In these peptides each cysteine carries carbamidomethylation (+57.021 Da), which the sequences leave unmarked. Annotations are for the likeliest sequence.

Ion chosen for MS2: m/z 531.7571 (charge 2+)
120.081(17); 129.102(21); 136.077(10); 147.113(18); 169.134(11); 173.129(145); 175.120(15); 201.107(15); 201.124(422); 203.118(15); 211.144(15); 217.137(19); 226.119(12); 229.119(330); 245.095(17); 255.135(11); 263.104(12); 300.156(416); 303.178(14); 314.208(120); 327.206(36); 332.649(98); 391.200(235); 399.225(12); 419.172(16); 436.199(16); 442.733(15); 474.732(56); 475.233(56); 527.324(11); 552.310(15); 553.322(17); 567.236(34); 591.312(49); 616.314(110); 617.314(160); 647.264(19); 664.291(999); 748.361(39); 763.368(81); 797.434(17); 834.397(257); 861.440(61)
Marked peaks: 175.120 [y1], 201.124 [a2], 229.119 [b2], 300.156 [b3], 332.649 [y5++], 399.225 [b4], 419.172 [y3-NH3], 436.199 [y3], 567.236 [y4], 647.264 [y5-NH3], 664.291 [y5], 834.397 [y7]
Assignment: DIAVPMTCR [almost certain, 99%]
Molecular formula: C43H75N13O14S2; Calculated monoisotopic mass: 1061.4998 Da; Precursor error: -0.1 ppm; Share of listed intensity explained: 65%; Backbone bonds with an ion: 6 of 8; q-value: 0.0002; Measured neutral mass: 1061.500 Da

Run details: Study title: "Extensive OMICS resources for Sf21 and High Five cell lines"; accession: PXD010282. The study's record names Spodoptera frugiperda and Trichoplusia ni. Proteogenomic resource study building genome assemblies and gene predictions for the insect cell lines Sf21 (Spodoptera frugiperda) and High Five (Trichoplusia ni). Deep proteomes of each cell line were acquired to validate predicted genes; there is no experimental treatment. Proteins were cut into peptides with trypsin. Multiply charged fragments may be listed at their singly charged m/z, since the data were charge-deconvoluted.